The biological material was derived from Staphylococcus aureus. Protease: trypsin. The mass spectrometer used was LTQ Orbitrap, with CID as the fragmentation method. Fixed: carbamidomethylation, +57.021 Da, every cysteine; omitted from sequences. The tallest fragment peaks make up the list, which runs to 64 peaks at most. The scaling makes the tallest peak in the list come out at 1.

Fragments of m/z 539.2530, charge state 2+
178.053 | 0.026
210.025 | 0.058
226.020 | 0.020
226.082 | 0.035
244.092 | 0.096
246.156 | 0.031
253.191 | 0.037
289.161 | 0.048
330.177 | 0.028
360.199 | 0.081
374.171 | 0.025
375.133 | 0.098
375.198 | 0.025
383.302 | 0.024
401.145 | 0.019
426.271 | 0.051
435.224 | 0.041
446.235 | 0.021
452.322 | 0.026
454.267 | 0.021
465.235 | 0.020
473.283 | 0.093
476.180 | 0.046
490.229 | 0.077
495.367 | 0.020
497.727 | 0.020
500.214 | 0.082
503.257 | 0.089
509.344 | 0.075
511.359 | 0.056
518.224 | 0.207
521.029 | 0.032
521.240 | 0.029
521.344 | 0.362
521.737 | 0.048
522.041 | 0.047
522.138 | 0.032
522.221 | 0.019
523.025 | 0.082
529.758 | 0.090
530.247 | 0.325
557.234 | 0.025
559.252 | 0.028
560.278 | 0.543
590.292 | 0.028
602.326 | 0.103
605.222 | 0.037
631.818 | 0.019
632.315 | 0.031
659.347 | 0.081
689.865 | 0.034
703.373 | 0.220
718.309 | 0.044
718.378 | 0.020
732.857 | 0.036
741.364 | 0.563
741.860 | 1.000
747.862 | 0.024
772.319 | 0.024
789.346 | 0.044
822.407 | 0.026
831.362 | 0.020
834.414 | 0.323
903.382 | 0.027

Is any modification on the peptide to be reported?
No, nothing to report.

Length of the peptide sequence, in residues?
Residues: 9.

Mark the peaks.
b2-H2O 226.082, b2 244.092, y2 289.161, y3 360.199, b3 375.133, y4 473.283, b4 476.180, precursor-H2O++ 530.247, y5 602.326, b5 605.222, y6 703.373, b6 718.309, b7-NH3 772.319, b7 789.346, y7 834.414, b8 903.382

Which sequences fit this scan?
NEMTELANR
Est. probability: 0.99

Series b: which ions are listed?
b2, b3, b4, b5, b6, b7 and b8.

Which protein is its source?
Phosphoenolpyruvate-protein phosphotransferase (ptsI, P51183), residues 545 to 553; number of other genes with the same peptide: 2.

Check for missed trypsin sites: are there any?
No missed cleavages.

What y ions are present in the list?
y2, y3, y4, y5, y6 and y7.